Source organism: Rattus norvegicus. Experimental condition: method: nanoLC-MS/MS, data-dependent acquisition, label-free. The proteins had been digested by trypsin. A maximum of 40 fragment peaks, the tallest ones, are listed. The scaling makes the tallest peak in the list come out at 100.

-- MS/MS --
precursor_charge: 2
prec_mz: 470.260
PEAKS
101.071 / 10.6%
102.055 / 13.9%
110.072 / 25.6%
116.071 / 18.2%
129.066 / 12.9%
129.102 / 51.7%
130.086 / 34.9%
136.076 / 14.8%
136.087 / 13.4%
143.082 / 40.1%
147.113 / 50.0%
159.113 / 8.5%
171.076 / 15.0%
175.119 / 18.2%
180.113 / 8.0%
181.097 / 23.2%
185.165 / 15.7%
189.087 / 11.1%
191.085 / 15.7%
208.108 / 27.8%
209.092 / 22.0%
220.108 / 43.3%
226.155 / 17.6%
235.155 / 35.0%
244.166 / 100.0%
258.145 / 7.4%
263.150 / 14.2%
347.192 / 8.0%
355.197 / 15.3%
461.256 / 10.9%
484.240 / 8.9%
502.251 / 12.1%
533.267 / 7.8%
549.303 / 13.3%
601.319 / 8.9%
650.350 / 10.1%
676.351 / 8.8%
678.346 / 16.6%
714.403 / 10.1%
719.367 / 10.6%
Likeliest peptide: QPLVEEPK
Estimated probability: 99%
Modifications: none; Molecular formula: C42H70N10O14; Calculated monoisotopic mass: 938.5073 Da; Explained intensity: 52%; Bonds covered: 5 of 7; From protein: Albumin (Alb, P02770); Position in protein: 402-409; Peptide ends: one end was not made by the enzyme; Order not fixed by the main ion series: Q1-P2
Assigned peaks: a1 = 101.071 | immonium E = 102.055 | y1-H2O = 129.102 | y1-NH3 = 130.086 | y1 = 147.113 | b2-H2O = 208.108 | b2-NH3 = 209.092 | y2-H2O = 226.155 | y2 = 244.166 | y3-H2O = 355.197 | precursor-H2O^2 = 461.256 | y4-H2O = 484.240 | y4 = 502.251 | b5-H2O = 549.303 | y5 = 601.319 | b6-H2O = 678.346 | y6 = 714.403